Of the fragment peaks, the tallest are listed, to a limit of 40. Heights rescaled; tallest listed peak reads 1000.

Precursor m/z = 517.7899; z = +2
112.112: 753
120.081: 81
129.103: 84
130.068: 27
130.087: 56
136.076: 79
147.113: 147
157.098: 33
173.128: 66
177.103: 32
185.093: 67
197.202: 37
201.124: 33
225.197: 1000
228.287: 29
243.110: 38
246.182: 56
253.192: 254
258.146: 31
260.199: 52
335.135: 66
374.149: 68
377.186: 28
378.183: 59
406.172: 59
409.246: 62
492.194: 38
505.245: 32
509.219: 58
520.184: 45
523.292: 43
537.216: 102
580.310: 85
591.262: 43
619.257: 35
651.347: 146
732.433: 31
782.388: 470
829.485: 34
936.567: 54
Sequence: [Delta:H(2)C(2)]-LIMAGNYVK (80%)
Neutral mass: 1033.565 Da
Fragment annotation: 225.197 [a2], 112.112 [a1], 782.388 [y7], 253.192 [b2], 147.113 [y1], 651.347 [y6], 580.310 [y5], 129.103 [y1-H2O], 136.076 [immonium Y], 374.149 [MAGN internal], 335.135 [GNY internal], 409.246 [y3], 406.172 [AGNY internal], 130.087 [y1-NH3], 246.182 [y2], 523.292 [y4], 243.110 [AGN internal]

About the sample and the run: Organism of origin: Bombyx mori. The sample: material: whole animal; time: pupa, day 3 post-pupation; stage: pupa. Proteins were subjected to digestion with trypsin. Instrument = Orbitrap Exploris 480; fragmentation = HCD.